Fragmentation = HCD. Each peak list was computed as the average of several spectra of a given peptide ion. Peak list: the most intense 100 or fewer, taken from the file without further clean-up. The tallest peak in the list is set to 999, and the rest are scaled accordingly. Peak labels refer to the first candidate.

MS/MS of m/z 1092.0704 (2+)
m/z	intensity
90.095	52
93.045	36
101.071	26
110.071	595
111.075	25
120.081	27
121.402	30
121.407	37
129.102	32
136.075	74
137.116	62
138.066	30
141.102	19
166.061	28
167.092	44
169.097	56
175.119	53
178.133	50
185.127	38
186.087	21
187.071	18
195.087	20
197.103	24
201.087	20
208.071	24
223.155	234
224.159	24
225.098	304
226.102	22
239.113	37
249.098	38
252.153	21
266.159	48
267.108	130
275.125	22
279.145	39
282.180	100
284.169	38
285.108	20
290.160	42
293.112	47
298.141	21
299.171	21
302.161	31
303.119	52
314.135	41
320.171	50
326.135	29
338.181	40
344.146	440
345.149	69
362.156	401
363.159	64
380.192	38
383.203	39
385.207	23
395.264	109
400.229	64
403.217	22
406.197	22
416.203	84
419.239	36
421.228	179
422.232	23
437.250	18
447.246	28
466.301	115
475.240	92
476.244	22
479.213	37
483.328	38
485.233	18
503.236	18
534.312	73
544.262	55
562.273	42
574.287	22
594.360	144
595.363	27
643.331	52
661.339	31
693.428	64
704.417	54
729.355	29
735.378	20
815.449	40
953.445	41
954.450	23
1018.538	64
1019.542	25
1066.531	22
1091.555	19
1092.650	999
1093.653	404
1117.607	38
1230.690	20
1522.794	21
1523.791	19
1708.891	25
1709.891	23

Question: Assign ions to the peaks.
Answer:
- 110.071: imm. H
- 344.146: b3-H2O
- 362.156: b3
- 225.098: b2
- 421.228: y3
- 267.108: internal HE
- 475.240: b4
- 136.075: imm. Y
- 534.312: y4
- 345.149: b3-H2O isotope
- 1018.538: y9
- 363.159: b3 isotope
- 137.116: y1-H2O
- 544.262: b5-H2O
- 704.417: y6
- 643.331: b6-H2O
- 320.171: internal HIS-H2O
- 266.159: y2-H2O
- 293.112: internal YE
- 562.273: b5
- 953.445: b8
- 338.181: internal HIS
- 815.449: y7-NH3
- 284.169: y2
- 249.098: internal HE-H2O
- 1117.607: y10
- 380.192: internal LHE
- 479.213: internal SVYE
- 239.113: internal HE-CO
- 661.339: b6
- 447.246: a4
- 101.071: imm. Q
- 111.075: imm. H isotope
- 1708.891: y15
- 1019.542: y9 isotope
- 197.103: a2
- 954.450: b8 isotope
- 1709.891: y15 isotope
- 422.232: y3 isotope
- 226.102: b2 isotope
- 406.197: internal YEI
- 1066.531: b9
- 403.217: y3-H2O
- 275.125: internal HH
- 476.244: b4 isotope
- 299.171: internal QGL
- 186.087: internal QG
- 1522.794: y13
- 1230.690: y11
- 1523.791: y13 isotope
- 437.250: internal HISV
- 187.071: internal GE

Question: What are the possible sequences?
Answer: SHHISVYEIVGEQGLLHEK[Label:13C(6)15N(2)] 99%